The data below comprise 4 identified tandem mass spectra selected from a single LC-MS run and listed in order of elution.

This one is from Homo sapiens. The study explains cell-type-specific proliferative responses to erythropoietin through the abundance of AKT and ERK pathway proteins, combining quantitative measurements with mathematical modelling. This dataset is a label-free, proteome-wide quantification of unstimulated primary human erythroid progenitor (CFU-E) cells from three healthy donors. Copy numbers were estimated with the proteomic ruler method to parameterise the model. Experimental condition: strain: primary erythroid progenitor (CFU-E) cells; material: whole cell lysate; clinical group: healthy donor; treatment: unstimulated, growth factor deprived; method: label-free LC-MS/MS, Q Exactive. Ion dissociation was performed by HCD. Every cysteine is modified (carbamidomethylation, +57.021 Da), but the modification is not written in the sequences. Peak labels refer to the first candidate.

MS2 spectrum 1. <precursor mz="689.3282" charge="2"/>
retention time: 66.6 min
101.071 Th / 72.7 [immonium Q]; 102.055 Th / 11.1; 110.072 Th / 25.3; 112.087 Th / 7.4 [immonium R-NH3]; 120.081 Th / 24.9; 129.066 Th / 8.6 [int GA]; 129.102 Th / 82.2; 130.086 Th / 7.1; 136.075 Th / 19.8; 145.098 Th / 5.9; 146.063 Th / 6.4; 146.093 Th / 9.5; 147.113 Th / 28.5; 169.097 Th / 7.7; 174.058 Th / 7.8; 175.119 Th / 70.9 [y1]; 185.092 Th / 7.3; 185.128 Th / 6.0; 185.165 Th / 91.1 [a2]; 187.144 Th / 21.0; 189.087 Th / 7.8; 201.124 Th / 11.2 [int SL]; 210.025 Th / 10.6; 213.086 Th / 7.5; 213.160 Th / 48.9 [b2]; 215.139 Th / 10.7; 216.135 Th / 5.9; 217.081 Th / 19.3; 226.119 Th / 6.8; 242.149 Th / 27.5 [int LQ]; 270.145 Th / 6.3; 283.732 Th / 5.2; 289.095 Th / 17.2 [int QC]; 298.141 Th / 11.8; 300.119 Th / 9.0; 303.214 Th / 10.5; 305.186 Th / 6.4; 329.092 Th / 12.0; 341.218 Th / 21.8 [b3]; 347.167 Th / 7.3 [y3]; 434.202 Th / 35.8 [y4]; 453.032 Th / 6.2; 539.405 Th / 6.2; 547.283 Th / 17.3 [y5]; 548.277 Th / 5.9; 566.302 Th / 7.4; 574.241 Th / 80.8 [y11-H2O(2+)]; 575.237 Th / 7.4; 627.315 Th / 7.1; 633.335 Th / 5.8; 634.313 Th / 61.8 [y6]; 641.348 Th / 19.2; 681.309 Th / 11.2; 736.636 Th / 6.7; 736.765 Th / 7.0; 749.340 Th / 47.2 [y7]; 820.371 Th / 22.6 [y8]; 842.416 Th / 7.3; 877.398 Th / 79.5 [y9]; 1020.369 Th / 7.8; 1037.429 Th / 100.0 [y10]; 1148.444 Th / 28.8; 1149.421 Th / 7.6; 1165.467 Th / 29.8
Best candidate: VLQCGADSLSGDR
How sure: near certain
Protein match: Histone deacetylase 2 (HDAC2, Q92769)
Organism: Homo sapiens
Residues whose order the peaks leave open: V1-L2, G11-D12

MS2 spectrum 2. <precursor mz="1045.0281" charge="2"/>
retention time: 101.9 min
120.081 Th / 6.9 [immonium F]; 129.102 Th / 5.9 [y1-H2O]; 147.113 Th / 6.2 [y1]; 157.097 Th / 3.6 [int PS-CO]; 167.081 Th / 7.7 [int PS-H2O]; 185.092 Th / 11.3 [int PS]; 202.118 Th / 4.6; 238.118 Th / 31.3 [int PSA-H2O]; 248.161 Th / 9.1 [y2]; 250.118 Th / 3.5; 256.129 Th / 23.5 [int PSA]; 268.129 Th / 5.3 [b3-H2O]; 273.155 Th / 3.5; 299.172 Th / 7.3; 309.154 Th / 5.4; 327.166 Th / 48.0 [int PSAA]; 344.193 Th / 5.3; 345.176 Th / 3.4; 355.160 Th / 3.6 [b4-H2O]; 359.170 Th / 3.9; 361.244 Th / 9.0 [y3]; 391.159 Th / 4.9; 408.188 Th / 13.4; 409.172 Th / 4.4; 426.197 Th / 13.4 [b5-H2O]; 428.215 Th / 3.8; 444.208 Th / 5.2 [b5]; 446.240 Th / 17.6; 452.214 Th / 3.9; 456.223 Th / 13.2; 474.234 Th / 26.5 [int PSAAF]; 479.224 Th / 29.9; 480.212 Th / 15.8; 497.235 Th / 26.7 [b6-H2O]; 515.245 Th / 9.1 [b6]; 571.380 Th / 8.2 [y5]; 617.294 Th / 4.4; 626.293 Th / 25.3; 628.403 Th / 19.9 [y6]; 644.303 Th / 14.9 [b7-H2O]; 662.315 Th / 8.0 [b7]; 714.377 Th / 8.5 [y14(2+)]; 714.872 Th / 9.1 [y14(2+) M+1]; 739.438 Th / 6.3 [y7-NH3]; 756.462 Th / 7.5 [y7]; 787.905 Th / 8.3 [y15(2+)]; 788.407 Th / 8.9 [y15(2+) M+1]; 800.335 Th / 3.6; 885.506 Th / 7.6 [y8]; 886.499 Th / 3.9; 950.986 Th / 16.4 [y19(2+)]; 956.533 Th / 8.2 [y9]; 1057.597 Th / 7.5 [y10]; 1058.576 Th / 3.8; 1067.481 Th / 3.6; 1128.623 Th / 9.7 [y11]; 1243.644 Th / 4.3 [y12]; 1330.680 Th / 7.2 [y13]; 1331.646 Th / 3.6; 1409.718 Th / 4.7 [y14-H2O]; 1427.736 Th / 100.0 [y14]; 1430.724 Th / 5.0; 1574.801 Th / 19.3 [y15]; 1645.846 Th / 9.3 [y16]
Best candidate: STPSAAFPSDATAEQGPILTK
How sure: near certain
Protein match: Interleukin enhancer-binding factor 3 (ILF3, Q12906)
Organism: Homo sapiens
Residues whose order the peaks leave open: S1-T2, P3-A5, P17-I18

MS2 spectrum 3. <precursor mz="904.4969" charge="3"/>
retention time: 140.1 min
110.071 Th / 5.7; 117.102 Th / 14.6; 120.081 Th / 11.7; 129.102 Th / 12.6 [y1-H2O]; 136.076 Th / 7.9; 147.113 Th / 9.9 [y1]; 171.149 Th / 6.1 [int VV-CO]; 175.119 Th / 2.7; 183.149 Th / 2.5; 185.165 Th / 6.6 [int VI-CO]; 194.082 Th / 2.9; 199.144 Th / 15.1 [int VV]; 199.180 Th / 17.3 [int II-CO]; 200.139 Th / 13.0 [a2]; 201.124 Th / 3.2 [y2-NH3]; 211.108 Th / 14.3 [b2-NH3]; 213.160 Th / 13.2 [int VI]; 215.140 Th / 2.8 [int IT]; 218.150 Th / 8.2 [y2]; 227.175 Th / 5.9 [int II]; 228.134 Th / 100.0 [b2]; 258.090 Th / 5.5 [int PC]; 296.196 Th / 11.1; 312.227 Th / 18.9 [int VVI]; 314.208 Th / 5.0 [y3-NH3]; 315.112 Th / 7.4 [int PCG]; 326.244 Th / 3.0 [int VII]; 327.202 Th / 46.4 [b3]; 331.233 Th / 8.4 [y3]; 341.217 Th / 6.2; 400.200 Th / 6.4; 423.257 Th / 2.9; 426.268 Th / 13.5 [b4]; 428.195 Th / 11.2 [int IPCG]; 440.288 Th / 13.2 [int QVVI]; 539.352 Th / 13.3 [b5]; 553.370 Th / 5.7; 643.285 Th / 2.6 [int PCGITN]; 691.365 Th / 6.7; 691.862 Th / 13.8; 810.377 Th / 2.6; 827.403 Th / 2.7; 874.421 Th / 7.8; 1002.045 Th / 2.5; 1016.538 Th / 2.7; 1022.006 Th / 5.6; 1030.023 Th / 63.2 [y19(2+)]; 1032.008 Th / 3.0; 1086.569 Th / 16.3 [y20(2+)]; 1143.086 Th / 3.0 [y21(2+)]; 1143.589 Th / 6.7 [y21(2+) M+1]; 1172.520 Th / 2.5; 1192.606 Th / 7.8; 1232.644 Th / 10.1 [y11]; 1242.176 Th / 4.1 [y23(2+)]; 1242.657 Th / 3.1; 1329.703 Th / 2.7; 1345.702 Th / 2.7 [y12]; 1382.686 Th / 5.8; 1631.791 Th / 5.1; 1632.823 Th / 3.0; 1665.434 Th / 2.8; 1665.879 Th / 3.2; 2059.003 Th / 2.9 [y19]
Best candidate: VQVVIIPCGITNALSEEDKEALIAK isolated at M+1
How sure: very likely
Protein match: Bifunctional glutamate/proline--tRNA ligase (EPRS1, P07814)
Organism: Homo sapiens
Residues whose order the peaks leave open: V1-Q2, P7-A13, S15-L22

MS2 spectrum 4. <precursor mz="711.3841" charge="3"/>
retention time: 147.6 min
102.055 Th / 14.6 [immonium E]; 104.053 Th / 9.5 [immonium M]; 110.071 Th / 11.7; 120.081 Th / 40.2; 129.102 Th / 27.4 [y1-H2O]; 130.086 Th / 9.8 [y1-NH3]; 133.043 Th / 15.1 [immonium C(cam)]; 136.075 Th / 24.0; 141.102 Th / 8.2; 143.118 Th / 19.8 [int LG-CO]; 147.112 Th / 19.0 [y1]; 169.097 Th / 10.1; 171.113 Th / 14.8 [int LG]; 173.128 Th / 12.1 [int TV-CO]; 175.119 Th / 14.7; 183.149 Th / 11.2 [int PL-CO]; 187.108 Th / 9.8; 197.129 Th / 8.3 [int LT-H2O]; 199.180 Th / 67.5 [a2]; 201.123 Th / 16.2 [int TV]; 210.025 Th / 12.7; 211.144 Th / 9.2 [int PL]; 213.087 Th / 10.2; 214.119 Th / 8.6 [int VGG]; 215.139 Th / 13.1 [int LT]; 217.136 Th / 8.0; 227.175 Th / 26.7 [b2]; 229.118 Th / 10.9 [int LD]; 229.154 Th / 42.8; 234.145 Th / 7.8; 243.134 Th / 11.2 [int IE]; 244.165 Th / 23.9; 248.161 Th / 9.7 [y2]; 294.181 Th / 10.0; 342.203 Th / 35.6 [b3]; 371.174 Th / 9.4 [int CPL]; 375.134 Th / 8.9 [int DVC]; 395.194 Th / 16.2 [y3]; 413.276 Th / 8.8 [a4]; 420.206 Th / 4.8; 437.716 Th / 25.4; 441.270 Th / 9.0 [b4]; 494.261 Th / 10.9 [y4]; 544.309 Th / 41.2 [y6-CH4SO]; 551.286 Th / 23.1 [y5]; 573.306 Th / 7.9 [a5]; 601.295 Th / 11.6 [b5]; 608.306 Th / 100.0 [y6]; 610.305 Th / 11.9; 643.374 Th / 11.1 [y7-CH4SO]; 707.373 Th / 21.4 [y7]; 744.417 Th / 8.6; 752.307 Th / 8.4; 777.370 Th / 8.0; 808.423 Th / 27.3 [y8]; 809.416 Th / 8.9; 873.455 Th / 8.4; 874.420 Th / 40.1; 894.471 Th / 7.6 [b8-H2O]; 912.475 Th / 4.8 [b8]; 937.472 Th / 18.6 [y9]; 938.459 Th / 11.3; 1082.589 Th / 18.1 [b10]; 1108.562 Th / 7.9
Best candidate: LLDVCPLTLGIETVGGVM[+15.9949]TK
How sure: near certain
Protein match: Endoplasmic reticulum chaperone BiP (HSPA5, P11021)
Organism: Homo sapiens
Residues whose order the peaks leave open: P6-T8, L9-G10